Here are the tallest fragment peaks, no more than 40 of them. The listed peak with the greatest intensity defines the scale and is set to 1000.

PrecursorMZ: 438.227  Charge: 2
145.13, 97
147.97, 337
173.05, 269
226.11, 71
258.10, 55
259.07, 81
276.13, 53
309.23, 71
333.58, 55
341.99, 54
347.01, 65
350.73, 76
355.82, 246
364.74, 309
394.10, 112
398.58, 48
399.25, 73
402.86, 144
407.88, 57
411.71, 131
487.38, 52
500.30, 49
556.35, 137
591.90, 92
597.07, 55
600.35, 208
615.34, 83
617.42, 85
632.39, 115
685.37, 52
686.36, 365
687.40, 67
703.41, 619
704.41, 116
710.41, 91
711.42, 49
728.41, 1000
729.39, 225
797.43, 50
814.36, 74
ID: ATAKDLQE
Reliability: firm, 99%
Molecular formula: C36H62N10O15
Calculated mass: 874.4396 Da
Intensity explained: 74%
Backbone bonds with an ion: 6 of 7
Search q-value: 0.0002
Protein match: Methionine aminopeptidase 2 (fma2, O60085)
Position in protein: 9-16
Measured neutral mass: 874.439 Da
Order taken from the database: K4-D5
Assignments: 145.13 a2; 147.97 y1; 173.05 b2; 226.11 b3-H2O; 258.10 y2-H2O; 259.07 y2-NH3; 276.13 y2; 364.74 b7^2; 402.86 y7^2; 487.38 b5; 600.35 b6; 615.34 y5-NH3; 632.39 y5; 685.37 y6-H2O; 686.36 y6-NH3; 687.40 y6-NH3 isotope; 703.41 y6; 704.41 y6 isotope; 710.41 b7-H2O; 728.41 b7; 729.39 b7 isotope

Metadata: The sample was prepared from Schizosaccharomyces pombe OY26. Conditions of this sample: strain: oy26; material: whole cell lysate; extract: in-gel digest with GluC. Digestion protease: Glu-C. The fragmentation method was CID, and the measurements were made on LTQ Orbitrap Elite. Fragments were measured at unit resolution, so match them within 0.5 m/z.